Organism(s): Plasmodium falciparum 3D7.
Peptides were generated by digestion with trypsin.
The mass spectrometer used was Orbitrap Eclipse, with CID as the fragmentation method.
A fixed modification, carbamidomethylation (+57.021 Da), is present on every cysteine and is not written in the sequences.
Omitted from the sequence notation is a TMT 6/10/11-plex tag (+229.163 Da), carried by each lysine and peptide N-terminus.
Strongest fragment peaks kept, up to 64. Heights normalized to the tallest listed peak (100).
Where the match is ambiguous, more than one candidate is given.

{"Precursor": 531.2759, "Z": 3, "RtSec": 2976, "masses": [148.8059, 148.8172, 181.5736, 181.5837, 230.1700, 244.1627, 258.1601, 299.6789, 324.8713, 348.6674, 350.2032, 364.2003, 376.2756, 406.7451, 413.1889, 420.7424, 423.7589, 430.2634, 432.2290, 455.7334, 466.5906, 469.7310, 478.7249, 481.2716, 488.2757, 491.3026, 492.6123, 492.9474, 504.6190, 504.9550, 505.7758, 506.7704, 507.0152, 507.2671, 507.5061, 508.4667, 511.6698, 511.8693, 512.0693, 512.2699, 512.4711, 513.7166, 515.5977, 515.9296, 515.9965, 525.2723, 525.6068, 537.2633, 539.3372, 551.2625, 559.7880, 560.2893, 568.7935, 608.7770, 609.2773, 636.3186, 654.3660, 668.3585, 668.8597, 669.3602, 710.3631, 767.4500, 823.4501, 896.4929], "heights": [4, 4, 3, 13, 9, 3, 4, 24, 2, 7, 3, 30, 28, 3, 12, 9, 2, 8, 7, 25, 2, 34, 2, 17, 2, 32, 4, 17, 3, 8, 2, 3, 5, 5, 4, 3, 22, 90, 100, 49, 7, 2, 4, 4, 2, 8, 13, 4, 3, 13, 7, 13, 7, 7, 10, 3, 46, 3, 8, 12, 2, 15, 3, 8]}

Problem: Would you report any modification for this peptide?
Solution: Yes, the peptide bears phosphorylation on T3.

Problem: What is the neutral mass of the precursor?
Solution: With 1.00728 as the proton mass, (m/z − 1.00728) × 3 = 1590.806 Da.

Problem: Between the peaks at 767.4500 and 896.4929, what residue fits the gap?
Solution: The step is 129.0429; glutamate (E) has residue mass 129.0426 and matches it.

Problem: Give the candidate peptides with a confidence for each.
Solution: RET(ph)ELYDK - 0.99

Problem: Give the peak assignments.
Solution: 376.2756 y1, 491.3026 y2, 654.3660 y3, 767.4500 y4, 896.4929 y5, 258.1601 b2++, 348.6674 b3++, 413.1889 b4++, 469.7310 b5++, 551.2625 b6++, 608.7770 b7++, 299.6789 b3-H3PO4++, 364.2003 b4-H3PO4++, 420.7424 b5-H3PO4++, 559.7880 b7-H3PO4++, 525.2723 precursor-H2O+++, 230.1700 cleaved tag, 525.6068 precursor-H2O+++ M+1, 609.2773 b7++ M+1

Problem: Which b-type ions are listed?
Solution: b2, b3, b4, b5, b6 and b7.

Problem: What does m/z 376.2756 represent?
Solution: For m/z 376.2756, the assignment is y1: the last residue (K), charge 1+.

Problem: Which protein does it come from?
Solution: Protein CINCH (PF3D7_0407800, Q9U0K8), residues 643 to 650.

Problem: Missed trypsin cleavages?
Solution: 1 altogether: after R1.